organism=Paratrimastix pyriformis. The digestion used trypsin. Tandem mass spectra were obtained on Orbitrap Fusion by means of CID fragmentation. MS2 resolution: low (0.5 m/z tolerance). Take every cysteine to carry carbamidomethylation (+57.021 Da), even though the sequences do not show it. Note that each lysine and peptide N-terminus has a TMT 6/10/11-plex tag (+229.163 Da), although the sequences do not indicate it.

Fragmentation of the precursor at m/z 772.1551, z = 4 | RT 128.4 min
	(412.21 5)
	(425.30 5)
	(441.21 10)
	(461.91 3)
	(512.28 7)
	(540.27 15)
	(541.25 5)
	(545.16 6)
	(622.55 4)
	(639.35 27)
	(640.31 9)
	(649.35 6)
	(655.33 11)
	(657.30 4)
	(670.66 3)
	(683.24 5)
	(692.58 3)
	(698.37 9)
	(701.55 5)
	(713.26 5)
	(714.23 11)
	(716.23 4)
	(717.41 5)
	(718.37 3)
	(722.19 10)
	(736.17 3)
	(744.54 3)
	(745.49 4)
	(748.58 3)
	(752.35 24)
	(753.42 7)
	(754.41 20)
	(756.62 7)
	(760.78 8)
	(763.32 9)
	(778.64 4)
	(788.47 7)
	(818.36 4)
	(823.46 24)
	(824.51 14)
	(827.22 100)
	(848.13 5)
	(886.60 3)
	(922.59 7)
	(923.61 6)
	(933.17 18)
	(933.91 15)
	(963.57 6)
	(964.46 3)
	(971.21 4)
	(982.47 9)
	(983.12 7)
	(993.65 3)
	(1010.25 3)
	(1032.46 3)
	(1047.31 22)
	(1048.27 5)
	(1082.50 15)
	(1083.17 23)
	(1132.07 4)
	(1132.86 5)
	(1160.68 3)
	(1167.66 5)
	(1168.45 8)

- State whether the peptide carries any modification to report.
  Modifications to report: none.

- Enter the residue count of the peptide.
  It has 25 residues.

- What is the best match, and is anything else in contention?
  SLDQDMLQHQNLPDVEAVALVDLHR (high)

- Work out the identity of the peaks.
  425.30 (y3), 540.27 (y4), 541.25 (y4 isotope), 639.35 (y5), 640.31 (y5 isotope), 649.35 (b9^2), 655.33 (b4-18), 752.35 (y6), 753.42 (y6 isotope), 788.47 (b5), 823.46 (y7), 824.51 (y7 isotope), 827.22 (b12^2), 922.59 (y8), 933.17 (b14^2), 963.57 (y17^2), 982.47 (b15^2), 993.65 (y9), 1032.46 (b7), 1047.31 (b16^2), 1082.50 (b17^2), 1132.07 (b18^2), 1160.68 (b8), 1167.66 (b19^2)

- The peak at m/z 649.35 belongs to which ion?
  Ion b9^2 is the peak at m/z 649.35: the first 9 residues (SLDQDMLQH), charge 2+.